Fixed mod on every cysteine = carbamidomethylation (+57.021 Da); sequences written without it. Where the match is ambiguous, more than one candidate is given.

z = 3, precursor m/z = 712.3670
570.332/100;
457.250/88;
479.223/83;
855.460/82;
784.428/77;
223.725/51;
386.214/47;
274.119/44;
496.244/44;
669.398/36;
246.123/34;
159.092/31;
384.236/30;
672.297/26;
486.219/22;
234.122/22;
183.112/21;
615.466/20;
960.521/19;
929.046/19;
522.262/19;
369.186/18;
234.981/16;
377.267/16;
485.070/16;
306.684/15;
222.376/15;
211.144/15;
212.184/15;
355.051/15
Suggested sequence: AGNPGVPTASEWIADVLAPGGR
How sure: 0.90
Modified residues: none
Chemical formula: C94H147N27O30
Error: -0.7 ppm
Explained intensity: 62%
Backbone bonds with an ion: 7 of 21
Precursor neutral mass: 2134.079 Da
Assigned peaks:
immonium W: 159.092
y4-17: 369.186
y4: 386.214
y5: 457.250
b6-17: 479.223
internal-PTASE: 486.219
b6: 496.244
y6: 570.332
y7: 669.398
internal-PTASEW: 672.297
y8: 784.428
y9: 855.460

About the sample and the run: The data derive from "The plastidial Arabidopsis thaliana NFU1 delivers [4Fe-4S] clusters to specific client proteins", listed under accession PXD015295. The analysed material came from Arabidopsis thaliana. Conditions of this sample: material: seedlings; time: 14 days; extract: anti-GFP co-immunoprecipitate. Digested with trypsin. Recorded on Q Exactive. Multiply charged fragments may be listed at their singly charged m/z, since the data were charge-deconvoluted.